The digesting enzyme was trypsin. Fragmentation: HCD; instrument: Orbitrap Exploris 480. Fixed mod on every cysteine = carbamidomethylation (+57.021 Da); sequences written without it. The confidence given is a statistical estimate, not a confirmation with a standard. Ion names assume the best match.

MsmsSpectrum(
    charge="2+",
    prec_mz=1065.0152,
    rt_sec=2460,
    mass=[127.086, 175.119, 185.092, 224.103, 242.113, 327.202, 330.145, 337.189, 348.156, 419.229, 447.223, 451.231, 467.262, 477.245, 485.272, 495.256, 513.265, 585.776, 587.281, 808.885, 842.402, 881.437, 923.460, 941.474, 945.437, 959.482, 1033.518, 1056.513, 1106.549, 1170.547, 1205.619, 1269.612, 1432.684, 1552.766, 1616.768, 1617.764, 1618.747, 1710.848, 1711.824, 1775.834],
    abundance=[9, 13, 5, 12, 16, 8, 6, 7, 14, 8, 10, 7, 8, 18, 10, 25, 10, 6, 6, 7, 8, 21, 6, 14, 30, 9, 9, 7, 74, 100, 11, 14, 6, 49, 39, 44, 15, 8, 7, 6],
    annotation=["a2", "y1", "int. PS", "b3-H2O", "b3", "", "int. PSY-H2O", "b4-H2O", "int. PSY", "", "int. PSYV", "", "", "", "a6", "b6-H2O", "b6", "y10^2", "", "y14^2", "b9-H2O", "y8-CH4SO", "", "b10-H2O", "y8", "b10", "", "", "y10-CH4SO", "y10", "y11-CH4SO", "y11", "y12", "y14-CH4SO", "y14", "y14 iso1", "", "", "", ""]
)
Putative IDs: {"GPSLGTPSYVPQPGQM[Oxidation]GFHR": 0.90}
Monoisotopic mass: 2128.0160 Da | Mass error: -0.1 ppm | Backbone bonds with an ion: 7 of 19 | Observed mass: 2128.016 Da | Order not shown by the fragments: G1-S3, L4-T6, P7-S8, P11-Q12, P13-H19